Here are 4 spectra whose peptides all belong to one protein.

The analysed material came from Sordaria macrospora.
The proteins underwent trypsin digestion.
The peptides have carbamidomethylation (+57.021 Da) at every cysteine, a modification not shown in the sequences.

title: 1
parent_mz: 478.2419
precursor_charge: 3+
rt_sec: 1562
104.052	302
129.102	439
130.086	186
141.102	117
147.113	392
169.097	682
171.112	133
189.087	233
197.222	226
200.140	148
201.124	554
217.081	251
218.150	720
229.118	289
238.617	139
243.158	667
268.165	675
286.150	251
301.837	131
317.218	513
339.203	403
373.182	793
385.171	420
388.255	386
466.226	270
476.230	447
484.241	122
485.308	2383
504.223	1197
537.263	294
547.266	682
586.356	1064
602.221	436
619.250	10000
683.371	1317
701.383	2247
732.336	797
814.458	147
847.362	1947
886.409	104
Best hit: RESMDIDTPAVAK
Posterior probability: 99%
Peak annotations: 104.052 [immonium M], 129.102 [y1-H2O], 130.086 [y1-NH3], 141.102 [PA-CO internal], 147.113 [y1], 169.097 [PA internal], 171.112 [AV internal], 189.087 [ES-CO internal], 200.140 [y2-H2O], 201.124 [y2-NH3], 217.081 [ES internal], 218.150 [y2], 229.118 [DI internal], 243.158 [y5 2+], 268.165 [PAV internal], 286.150 [b2], 317.218 [y3], 339.203 [PAVA internal], 373.182 [b3], 385.171 [DTPA internal], 388.255 [y4], 476.230 [a4], 485.308 [y5], 504.223 [b4], 586.356 [y6], 602.221 [b5-NH3], 619.250 [b5], 683.371 [y7-H2O], 701.383 [y7], 732.336 [b6], 847.362 [b7]

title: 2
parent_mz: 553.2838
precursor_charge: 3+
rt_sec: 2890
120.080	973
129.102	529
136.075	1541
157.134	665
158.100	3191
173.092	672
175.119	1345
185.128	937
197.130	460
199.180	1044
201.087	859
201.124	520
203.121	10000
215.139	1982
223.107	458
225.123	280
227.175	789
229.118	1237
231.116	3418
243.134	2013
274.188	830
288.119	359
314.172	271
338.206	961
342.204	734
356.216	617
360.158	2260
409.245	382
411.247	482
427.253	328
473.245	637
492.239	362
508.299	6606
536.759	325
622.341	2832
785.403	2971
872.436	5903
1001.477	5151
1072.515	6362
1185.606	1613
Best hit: MVELLAESYNPHVR
Posterior probability: 99%
Peak annotations: 136.075 [immonium Y], 157.134 [LA-CO internal], 173.092 [AE-CO internal], 175.119 [y1], 185.128 [LA internal], 199.180 [LL-CO internal], 201.087 [AE internal], 201.124 [VE-CO internal], 203.121 [a2], 215.139 [EL-CO internal], 225.123 [EL-H2O internal], 227.175 [LL internal], 229.118 [VE internal], 231.116 [b2], 243.134 [EL internal], 274.188 [y2], 288.119 [AES internal], 314.172 [LAE internal], 338.206 [ELL-H2O internal], 342.204 [VEL internal], 356.216 [ELL internal], 360.158 [b3], 411.247 [y3], 427.253 [ELLA internal], 473.245 [b4], 492.239 [y8-H2O 2+], 508.299 [y4], 536.759 [y9 2+], 622.341 [y5], 785.403 [y6], 872.436 [y7], 1001.477 [y8], 1072.515 [y9], 1185.606 [y10]

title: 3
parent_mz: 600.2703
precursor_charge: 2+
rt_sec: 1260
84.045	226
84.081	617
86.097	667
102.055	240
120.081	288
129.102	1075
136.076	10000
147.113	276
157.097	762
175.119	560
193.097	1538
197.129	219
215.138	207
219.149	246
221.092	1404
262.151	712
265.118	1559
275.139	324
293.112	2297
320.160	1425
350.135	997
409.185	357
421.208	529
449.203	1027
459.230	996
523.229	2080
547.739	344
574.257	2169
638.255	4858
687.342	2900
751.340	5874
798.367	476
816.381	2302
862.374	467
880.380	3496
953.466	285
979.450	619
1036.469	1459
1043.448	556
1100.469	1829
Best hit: VGYEIDNM[Oxidation]SR
Posterior probability: 99%
Peak annotations: 84.045 [immonium E-H2O], 86.097 [immonium L/I], 102.055 [immonium E], 129.102 [a2], 136.076 [immonium Y], 157.097 [b2], 175.119 [y1], 193.097 [GY-CO internal], 221.092 [GY internal], 262.151 [y2], 265.118 [YE-CO internal], 293.112 [YE internal], 320.160 [b3], 350.135 [GYE internal], 409.185 [y3], 421.208 [a4], 449.203 [b4], 459.230 [y4-CH4SO], 523.229 [y4], 574.257 [y5-CH4SO], 638.255 [y5], 687.342 [y6-CH4SO], 751.340 [y6], 816.381 [y7-CH4SO], 862.374 [y7-H2O], 880.380 [y7], 979.450 [y8-CH4SO], 1036.469 [y9-CH4SO], 1043.448 [y8], 1100.469 [y9]

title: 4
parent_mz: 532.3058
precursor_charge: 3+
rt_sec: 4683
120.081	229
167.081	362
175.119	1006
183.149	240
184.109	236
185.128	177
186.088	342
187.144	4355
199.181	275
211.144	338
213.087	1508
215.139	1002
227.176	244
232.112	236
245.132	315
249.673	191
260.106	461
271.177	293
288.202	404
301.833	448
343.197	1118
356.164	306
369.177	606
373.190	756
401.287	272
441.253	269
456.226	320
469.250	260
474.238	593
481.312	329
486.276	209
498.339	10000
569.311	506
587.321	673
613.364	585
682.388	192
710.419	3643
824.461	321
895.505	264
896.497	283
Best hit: TIQMLLANPDPILR
Posterior probability: 99%
Peak annotations: 175.119 [y1], 183.149 [PI-CO internal], 185.128 [LA internal], 186.088 [AN internal], 187.144 [a2], 199.181 [LL-CO internal], 211.144 [PI internal], 213.087 [PD internal], 215.139 [b2], 227.176 [LL internal], 232.112 [QM-CO internal], 245.132 [ML internal], 249.673 [y4 2+], 260.106 [QM internal], 271.177 [y2-NH3], 288.202 [y2], 343.197 [b3], 373.190 [IQM internal], 401.287 [y3], 456.226 [b4-H2O], 474.238 [b4], 481.312 [y4-NH3], 486.276 [IQML internal], 498.339 [y4], 569.311 [b5-H2O], 587.321 [b5], 613.364 [y5], 682.388 [b6-H2O], 710.419 [y6], 824.461 [y7], 895.505 [y8]

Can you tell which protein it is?
26S proteasome regulatory subunit RPN2 (SMACR_08623, A0A8S8ZDR2).

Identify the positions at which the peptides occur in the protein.
TIQMLLANPDPILR (644-657), MVELLAESYNPHVR (714-727), RESMDIDTPAVAK (930-942), VGYEIDNMSR (994-1003).

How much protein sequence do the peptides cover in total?
4%, that is 51 of 1177 residues.